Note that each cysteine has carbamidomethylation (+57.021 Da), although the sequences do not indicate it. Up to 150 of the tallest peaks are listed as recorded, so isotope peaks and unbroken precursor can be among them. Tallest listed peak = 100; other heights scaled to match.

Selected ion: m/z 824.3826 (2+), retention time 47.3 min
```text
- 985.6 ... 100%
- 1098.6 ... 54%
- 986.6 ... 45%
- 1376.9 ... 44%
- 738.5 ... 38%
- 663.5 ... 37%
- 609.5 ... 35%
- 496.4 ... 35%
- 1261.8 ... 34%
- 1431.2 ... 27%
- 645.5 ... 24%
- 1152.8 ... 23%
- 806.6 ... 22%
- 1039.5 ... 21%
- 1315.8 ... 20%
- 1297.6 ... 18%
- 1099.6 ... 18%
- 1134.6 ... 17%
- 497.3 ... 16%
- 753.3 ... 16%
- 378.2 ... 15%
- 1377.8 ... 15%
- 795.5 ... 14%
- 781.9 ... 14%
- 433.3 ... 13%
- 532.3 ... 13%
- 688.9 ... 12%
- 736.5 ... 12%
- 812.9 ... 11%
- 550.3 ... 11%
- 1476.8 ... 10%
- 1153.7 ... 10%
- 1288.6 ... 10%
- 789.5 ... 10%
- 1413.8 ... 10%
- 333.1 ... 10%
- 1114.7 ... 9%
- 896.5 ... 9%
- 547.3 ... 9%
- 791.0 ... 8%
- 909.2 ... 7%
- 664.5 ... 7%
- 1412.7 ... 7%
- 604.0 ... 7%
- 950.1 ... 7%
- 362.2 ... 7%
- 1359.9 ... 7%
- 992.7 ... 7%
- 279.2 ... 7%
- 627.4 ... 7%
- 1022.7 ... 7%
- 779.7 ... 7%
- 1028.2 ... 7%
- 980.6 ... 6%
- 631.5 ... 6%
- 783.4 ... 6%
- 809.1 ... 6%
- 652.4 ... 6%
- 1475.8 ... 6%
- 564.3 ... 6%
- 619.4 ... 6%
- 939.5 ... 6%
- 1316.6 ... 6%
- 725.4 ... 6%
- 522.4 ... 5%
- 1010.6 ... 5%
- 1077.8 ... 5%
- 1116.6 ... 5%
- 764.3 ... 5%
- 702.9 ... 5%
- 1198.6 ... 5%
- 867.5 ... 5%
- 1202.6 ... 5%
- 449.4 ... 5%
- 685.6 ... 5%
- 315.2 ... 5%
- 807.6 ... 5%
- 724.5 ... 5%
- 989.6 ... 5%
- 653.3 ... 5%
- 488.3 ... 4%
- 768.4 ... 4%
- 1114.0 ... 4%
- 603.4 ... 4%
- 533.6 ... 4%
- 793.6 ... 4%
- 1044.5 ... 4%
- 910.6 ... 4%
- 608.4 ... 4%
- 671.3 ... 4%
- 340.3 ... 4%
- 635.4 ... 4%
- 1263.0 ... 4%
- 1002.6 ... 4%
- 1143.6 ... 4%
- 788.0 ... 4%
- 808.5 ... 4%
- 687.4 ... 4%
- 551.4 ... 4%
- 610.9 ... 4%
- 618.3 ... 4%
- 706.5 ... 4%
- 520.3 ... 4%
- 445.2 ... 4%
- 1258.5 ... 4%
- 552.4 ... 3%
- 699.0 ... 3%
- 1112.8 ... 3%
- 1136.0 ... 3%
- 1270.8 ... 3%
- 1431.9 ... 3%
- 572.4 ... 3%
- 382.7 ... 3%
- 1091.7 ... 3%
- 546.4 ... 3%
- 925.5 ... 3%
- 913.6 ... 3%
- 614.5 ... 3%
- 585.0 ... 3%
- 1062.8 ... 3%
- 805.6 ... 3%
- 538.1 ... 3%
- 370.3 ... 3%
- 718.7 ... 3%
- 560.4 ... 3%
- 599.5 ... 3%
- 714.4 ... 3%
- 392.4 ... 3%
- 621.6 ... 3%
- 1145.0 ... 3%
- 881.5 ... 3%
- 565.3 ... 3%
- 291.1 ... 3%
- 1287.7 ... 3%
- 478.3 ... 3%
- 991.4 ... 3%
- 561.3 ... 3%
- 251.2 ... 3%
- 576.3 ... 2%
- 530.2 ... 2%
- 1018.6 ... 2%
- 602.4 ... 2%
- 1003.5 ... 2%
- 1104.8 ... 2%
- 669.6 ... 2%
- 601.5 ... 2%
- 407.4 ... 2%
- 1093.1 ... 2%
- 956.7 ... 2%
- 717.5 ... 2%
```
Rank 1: TAVDYICSELYDKA (confidence 99%)
Modifications: only the fixed ones | Molecular formula: C72H110N16O26S | Theoretical neutral mass: 1646.7498 Da | Share of listed intensity explained: 51% | Cleavages seen: 9 of 13 | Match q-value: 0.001 | Observed mass: 1646.751 Da | Residues the ladder does not order: T1-A2, C7-S8, D12-A14
Identified fragments: 496.4 = y4+; 522.4 = a5+; 532.3 = b5-H2O+; 550.3 = b5+ or y9++; 609.5 = y5+; 635.4 = a6+; 645.5 = b6-H2O+; 663.5 = b6+; 664.5 = b6+ 13C; 688.9 = y11++; 738.5 = y6+; 795.5 = a7+; 805.6 = b7-H2O+; 910.6 = b8+; 985.6 = y8+; 986.6 = y8+ 13C; 1039.5 = b9+; 1098.6 = y9+; 1099.6 = y9+ 13C; 1134.6 = b10-H2O+; 1152.8 = b10+; 1153.7 = b10+ 13C; 1261.8 = y10+; 1297.6 = b11-H2O+; 1315.8 = b11+; 1316.6 = b11+ 13C; 1376.9 = y11+; 1377.8 = y11+ 13C; 1475.8 = y12+

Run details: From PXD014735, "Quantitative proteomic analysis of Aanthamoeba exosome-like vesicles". The sample derives from Acanthamoeba castellanii. Proteins were cut into peptides with trypsin. Instrument = LTQ Orbitrap; fragmentation = CID. Fragments were measured at unit resolution, so match them within 0.5 m/z.